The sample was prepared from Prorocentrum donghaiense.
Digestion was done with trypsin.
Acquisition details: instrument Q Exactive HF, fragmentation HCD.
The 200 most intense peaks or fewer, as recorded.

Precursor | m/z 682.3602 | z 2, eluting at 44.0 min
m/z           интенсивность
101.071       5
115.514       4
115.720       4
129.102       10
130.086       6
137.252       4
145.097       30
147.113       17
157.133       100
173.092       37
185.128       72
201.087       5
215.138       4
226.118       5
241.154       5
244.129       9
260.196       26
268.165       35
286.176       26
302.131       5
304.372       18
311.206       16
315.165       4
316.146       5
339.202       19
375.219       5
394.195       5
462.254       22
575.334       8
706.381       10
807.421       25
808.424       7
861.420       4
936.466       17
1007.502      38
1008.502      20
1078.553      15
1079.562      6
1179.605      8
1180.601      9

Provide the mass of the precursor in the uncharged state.
The calculation (m/z − 1.00728) × 2 returns 1362.706 Da.

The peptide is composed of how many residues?
Residue count: 12.

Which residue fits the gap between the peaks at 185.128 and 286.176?
The spacing of 101.048 matches threonine (T), whose residue mass is 101.048.

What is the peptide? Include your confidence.
IATWTSEISDLK
Confidence in the match: confident, 99%

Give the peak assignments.
129.10 y1-H2O | 130.09 y1-NH3 | 145.10 AT-CO internal | 147.11 y1 | 157.13 a2 | 173.09 AT internal | 185.13 b2 | 260.20 y2 | 268.17 b3-H2O | 286.18 b3 | 375.22 y3 | 462.25 y4 | 575.33 y5

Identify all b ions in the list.
b2 and b3.

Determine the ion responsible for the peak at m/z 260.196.
The ion observed at m/z 260.196 is y2. It represents the last 2 residues (LK), charge 1+.